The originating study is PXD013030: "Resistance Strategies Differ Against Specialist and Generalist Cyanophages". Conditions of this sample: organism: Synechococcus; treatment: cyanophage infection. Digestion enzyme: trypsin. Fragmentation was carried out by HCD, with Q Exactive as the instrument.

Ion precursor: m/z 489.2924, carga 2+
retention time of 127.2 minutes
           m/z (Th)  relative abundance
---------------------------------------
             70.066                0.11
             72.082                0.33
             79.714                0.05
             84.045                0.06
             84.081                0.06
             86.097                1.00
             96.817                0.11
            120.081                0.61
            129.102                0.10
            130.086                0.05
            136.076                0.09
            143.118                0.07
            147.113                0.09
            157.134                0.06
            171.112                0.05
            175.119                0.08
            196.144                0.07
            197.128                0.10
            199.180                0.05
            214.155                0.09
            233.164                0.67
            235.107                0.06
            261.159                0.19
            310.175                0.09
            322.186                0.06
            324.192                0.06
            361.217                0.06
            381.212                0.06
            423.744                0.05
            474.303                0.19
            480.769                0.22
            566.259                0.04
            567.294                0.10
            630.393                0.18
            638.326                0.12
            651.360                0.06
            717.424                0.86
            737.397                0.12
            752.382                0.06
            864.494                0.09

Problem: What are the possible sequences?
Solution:
- LFSGVLVSR (99%)

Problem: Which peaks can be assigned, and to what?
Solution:
- 72.082: Imm-V
- 86.097: Imm-L/I
- 120.081: Imm-F
- 175.119: y1+
- 233.164: a2+
- 235.107: int(FS)
- 261.159: b2+
- 361.217: y3+
- 423.744: y8-H2O++
- 474.303: y4+
- 630.393: y6+
- 717.424: y7+
- 864.494: y8+

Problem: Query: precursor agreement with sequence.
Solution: From the calculated m/z, 489.2926, an error of -0.3 ppm follows.

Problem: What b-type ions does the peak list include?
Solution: b2.

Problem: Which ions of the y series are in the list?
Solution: y1, y3, y4, y6, y7 and y8.

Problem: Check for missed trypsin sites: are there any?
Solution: It has none.